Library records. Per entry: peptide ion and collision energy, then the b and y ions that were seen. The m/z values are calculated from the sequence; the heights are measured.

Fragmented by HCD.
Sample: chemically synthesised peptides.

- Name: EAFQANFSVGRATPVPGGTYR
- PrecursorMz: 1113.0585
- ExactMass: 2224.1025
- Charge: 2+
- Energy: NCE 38
m/z          INTENSITY    label
======================================
175.12       79           y1
201.09       44           b2
338.18       11           y2
348.16       30           b3
476.21       31           b4
547.25       9            b5
553.27       13           y5
650.33       100          y6
665.86       11           y13++
709.38       10           y14++
749.39       12           y7
782.92       12           y15++
846.45       73           y8
947.49       27           y9
1018.53      50           y10
1048.54      33           y20++
1207.59      15           b11
1575.79      26           b15
$$$$

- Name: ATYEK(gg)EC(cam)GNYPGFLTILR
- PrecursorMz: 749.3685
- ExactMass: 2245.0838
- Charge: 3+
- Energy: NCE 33
m/z          INTENSITY    label
======================================
173.09       6            b2
175.12       8            y1
288.20       3            y2
336.16       1            b3
354.17       2            b5++
401.29       4            y3
458.78       21           y8++
465.20       3            b4
502.33       16           y4
540.32       2            y9++
615.42       19           y5
707.34       2            b5
762.49       13           y6
819.51       36           y7
836.38       2            b6
916.56       100          y8
996.41       3            b7
1079.62      7            y9
1167.47      4            b9
1193.67      1            y10
1250.69      3            y11
1330.54      2            b10
1410.72      2            y12
1539.76      2            y13
$$$$

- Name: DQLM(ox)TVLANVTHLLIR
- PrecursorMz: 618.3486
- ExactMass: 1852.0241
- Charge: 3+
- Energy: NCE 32
m/z          INTENSITY    label
======================================
175.12       23           y1
244.09       100          b2
288.20       9            y2
326.22       12           y5++
357.18       21           b3
376.74       10           y6++
401.29       17           y3
426.28       5            y7++
483.30       16           y8++
504.21       4            b4
514.37       22           y4
518.82       32           y9++
575.36       59           y10++
605.26       1            b5
624.89       25           y11++
651.43       31           y5
675.42       43           y12++
748.93       23           y13++
752.48       56           y6
805.48       11           y14++
851.55       17           y7
965.59       34           y8
1036.63      42           y9
1149.71      35           y10
1248.78      6            y11
1349.83      7            y12
$$$$

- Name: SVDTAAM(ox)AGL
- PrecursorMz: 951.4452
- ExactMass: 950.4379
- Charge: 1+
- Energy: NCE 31
m/z          INTENSITY    label
======================================
187.11       24           b2
302.13       27           b3
403.18       24           b4
407.20       100          y4
474.22       51           b5
478.23       34           y5
545.26       64           b6
692.29       64           b7
763.33       25           b8
$$$$

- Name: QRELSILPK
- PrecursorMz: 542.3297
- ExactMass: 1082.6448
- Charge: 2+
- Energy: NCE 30
m/z          INTENSITY    label
======================================
147.11       10           y1
244.17       100          y2
357.25       8            y3
364.21       2            b6++
614.33       7            b5
727.41       32           b6
799.49       1            y7
840.49       97           b7
$$$$

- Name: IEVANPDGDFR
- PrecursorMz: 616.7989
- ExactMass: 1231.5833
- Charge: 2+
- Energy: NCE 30
m/z          INTENSITY    label
======================================
175.12       3            y1
243.13       100          b2
322.19       40           y2
342.20       26           b3
353.66       9            y6++
410.68       5            y7++
413.24       7            b4
437.21       1            y3
494.24       22           y4
495.74       1            y9++
527.28       4            b5
609.26       6            y5
706.32       91           y6
820.36       34           y7
891.40       48           y8
990.46       37           y9
1119.51      7            y10
$$$$

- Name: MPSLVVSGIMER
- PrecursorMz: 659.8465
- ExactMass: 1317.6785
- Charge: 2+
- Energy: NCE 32
m/z          INTENSITY    label
======================================
175.12       10           y1
229.10       14           b2
304.16       2            y2
316.13       20           b3
429.22       15           b4
435.20       5            y3
528.29       12           b5
548.29       3            y4
594.33       21           y11++
605.31       22           y5
627.35       3            b6
692.34       63           y6
791.41       100          y7
890.48       72           y8
1003.56      24           y9
1090.59      48           y10
1187.65      18           y11
$$$$

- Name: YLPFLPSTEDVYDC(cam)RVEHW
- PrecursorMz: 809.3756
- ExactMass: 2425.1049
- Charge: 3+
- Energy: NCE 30
m/z          INTENSITY    label
======================================
205.10       10           y1
277.15       7            b2
342.16       12           y2
374.21       1            b3
443.70       4            y6++
471.20       3            y3
521.28       3            b4
570.27       1            y4
632.28       3            y9++
634.36       2            b5
689.80       2            y10++
804.84       3            y12++
848.36       8            y13++
886.40       9            y6
896.88       100          y14++
953.43       23           y15++
1001.43      4            y7
1026.96      5            y16++
1075.49      13           y17++
1164.49      7            y8
1263.56      4            y9
1378.58      3            y10
1507.63      2            y11
$$$$